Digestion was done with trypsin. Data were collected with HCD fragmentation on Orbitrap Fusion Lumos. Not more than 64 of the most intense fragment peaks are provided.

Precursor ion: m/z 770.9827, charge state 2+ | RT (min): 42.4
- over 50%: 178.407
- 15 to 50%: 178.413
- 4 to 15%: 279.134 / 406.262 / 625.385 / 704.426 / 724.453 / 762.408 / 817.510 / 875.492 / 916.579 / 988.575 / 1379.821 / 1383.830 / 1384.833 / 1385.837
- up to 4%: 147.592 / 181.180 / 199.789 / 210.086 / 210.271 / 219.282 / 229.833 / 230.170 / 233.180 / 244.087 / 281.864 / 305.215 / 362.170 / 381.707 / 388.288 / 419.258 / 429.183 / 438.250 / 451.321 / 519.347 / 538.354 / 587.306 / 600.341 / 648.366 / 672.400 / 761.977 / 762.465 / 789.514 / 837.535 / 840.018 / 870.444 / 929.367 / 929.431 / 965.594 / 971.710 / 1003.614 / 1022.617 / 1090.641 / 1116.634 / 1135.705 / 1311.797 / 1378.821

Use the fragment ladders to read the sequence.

Since the precursor at m/z 770.9827 has charge 2+, its neutral mass is 1539.951 Da.

y series, C-terminal end first, starting from the mass of water plus a proton (19.018):
y1 451.321: +432.303 = K(+304.21)
y2 538.354: +87.033 = S
y3 625.385: +87.031 = S
y4 724.453: +99.068 = V
y5 837.535: +113.082 = L/I
y6 965.594: +128.059 = Q
y7 1022.617: +57.023 = G
y8 1135.705: +113.088 = L/I
From the end of the y ladder to the whole peptide (MH+): 405.25 = T with the terminal +304.21

Take a proton (1.007) as the start and read the b series from the N-terminus:
b1 406.262: +405.255 = T with the terminal +304.21
b2 519.347: +113.085 = L/I
b4 704.426: +185.079 = tentatively A + N, or G + Q, order unknown
b5 817.510: +113.084 = L/I
b6 916.579: +99.069 = V
b7 1003.614: +87.035 = S
b8 1090.641: +87.027 = S
The gap from the last b ion to the whole peptide (MH+, less water) is 432.31, which corresponds to K(+304.21)

matched_peptide = (tmtpro)-TLGQIVSSK(tmtpro); calculated_mass = 1539.948 Da. The mass differences alone cannot distinguish L from I.

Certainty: 0.99
Ion assignments: 305.215 whole tag; 406.262 b1; 451.321 y1; 519.347 b2; 538.354 y2; 625.385 y3; 704.426 b4; 724.453 y4; 761.977 p-H2O++; 762.465 p-NH3++; 789.514 a5; 817.510 b5; 837.535 y5; 916.579 b6; 965.594 y6; 1003.614 b7; 1022.617 y7; 1090.641 b8; 1135.705 y8